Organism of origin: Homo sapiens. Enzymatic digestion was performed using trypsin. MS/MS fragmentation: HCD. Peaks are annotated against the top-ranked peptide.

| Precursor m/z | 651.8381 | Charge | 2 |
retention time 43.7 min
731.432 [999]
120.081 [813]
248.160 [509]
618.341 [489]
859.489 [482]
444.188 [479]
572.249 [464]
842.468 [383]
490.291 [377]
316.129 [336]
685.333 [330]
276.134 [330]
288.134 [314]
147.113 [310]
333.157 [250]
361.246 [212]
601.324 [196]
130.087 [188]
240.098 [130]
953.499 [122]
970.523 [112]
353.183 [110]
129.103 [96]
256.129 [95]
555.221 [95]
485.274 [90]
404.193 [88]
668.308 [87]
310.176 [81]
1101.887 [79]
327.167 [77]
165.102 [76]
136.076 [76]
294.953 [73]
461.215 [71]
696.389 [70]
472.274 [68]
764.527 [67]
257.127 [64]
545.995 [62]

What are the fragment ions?
Imm-F at 120.081; y1-H2O at 129.103; y1-NH3 at 130.087; y1 at 147.113; y2 at 248.160; internal QQ at 257.127; internal FQ at 276.134; a3 at 288.134; b3 at 316.129; internal GFQ at 333.157; y3 at 361.246; internal FQQ at 404.193; b4 at 444.188; internal GFQQ at 461.215; y4-H2O at 472.274; y8-H2O^2 at 485.274; y4 at 490.291; b5-NH3 at 555.221; b5 at 572.249; y5-NH3 at 601.324; y5 at 618.341; b6-NH3 at 668.308; b6 at 685.333; y6 at 731.432; y7-NH3 at 842.468; y7 at 859.489; y8-NH3 at 970.523

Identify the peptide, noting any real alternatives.
(-17.03)-QGFQQLQELTK [99%]